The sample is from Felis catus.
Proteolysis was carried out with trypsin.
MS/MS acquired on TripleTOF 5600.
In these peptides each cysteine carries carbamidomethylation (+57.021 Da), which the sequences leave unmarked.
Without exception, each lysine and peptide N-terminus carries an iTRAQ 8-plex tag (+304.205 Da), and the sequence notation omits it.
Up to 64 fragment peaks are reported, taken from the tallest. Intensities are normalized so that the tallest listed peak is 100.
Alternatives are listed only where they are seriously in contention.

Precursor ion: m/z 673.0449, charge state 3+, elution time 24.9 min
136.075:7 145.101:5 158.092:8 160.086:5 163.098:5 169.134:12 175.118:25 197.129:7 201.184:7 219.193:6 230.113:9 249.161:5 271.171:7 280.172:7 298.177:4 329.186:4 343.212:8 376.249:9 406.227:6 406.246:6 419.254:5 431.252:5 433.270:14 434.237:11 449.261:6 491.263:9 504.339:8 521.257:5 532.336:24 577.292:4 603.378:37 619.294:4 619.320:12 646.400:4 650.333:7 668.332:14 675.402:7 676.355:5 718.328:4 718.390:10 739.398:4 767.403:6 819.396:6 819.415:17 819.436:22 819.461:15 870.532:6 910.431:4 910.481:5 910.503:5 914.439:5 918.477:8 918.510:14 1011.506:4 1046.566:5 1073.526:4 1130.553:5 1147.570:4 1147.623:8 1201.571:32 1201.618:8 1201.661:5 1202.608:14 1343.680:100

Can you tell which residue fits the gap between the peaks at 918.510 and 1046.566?
Difference 128.056, in line with glutamine (Q) (residue mass 128.059).

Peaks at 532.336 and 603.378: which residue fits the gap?
gap=71.042; residue=alanine (A); residue mass=71.037

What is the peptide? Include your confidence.
AGVAAPVTQVTVQSTQR
How sure: 99%

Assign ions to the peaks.
y1-NH3 (158.092), y1 (175.118), PVT internal (298.177), VTQ internal (329.186), b1 (376.249), b2 (433.270), y4 (491.263), a3 (504.339), b3 (532.336), b4 (603.378), y5 (619.320), y6 (718.390), y7 (819.436), b7 (870.532), y8 (918.510), y9 (1046.566), y10 (1147.623)

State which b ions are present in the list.
b1, b2, b3, b4 and b7.

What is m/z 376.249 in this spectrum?
m/z 376.249 represents b1, namely the first residue (A), charge 1+.

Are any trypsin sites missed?
Zero.

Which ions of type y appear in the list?
y1, y4, y5, y6, y7, y8, y9 and y10.